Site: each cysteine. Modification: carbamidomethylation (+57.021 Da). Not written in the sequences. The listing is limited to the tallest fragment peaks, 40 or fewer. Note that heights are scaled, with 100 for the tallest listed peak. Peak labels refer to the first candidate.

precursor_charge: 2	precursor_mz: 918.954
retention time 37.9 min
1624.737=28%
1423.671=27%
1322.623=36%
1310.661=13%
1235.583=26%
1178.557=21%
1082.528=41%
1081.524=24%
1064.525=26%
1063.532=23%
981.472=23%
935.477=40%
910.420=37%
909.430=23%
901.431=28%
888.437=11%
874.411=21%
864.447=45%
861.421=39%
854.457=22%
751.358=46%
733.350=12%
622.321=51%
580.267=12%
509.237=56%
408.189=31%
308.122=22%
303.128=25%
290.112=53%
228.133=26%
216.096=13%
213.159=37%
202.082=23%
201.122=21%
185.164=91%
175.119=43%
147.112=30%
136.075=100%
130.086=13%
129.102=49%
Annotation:
y1 +K 147.112
y3 +CT 408.189
y4 +T 509.237
y5 +L 622.321
y6 +E 751.358
y7 +L 864.447
y8 +A 935.477
y9 +Q 1063.532
y10 +D 1178.557
y11 +G 1235.583
y12 +S 1322.623
y13 +T 1423.671
y15 +SN 1624.737
b2 +IV 213.159
y1-18 129.102
y1-17 130.086
y6-18 733.350
b13-18 1310.661
a2 185.164
parent-17(2+) 910.420
internal SN 202.082
internal NT 216.096
internal SNT 303.128
Best match: IVSNTSGDQALELTCTK
Est. probability: 99%
Alternative assignments: none
Elemental formula: C75H129N21O30S; Theoretical neutral mass: 1835.8935 Da; Share of listed intensity explained: 59%; From protein: Uncharacterized protein (PHATRDRAFT_40902, B7GCQ7); Location: 122-138; Precursor neutral mass: 1835.893 Da; Order taken from the database: I1-V2, S3-N4, C15-T16

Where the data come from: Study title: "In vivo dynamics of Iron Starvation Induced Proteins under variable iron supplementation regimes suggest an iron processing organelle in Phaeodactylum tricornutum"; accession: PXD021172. The analysed material came from Phaeodactylum tricornutum. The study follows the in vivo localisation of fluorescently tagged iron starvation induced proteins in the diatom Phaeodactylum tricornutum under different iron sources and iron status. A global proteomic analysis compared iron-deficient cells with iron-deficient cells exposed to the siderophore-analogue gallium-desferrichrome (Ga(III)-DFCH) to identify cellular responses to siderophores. Experimental condition: material: cells. The protease used was trypsin. Data acquired on Q Exactive Plus.